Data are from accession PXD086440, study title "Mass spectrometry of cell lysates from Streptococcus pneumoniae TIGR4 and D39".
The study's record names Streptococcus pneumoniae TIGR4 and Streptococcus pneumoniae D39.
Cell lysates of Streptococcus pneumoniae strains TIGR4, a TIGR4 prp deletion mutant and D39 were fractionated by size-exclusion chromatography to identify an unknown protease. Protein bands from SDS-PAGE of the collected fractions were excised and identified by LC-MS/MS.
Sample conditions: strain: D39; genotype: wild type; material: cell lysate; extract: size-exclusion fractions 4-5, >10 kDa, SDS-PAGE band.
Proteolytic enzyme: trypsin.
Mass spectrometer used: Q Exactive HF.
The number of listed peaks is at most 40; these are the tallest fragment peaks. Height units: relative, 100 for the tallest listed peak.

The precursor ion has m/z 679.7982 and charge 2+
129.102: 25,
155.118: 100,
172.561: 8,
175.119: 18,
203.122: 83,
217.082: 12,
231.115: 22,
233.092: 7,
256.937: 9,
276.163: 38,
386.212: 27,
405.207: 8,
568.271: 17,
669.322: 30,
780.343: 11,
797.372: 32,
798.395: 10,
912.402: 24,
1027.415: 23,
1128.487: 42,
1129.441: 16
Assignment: VMTDDQTYETR
Confidence in the match: 99%
Modified residues: none
Monoisotopic mass: 1357.5820 Da
Error: -0.1 ppm
Precursor neutral mass: 1357.582 Da
Residues whose order the peaks leave open: V1-M2
Explained peaks:
175.119: y1+
203.122: a2+
217.082: int TD
231.115: b2+
233.092: int MT
276.163: y2+
405.207: y3+
568.271: y4+
669.322: y5+
780.343: y6-NH3+
797.372: y6+
912.402: y7+
1027.415: y8+
1128.487: y9+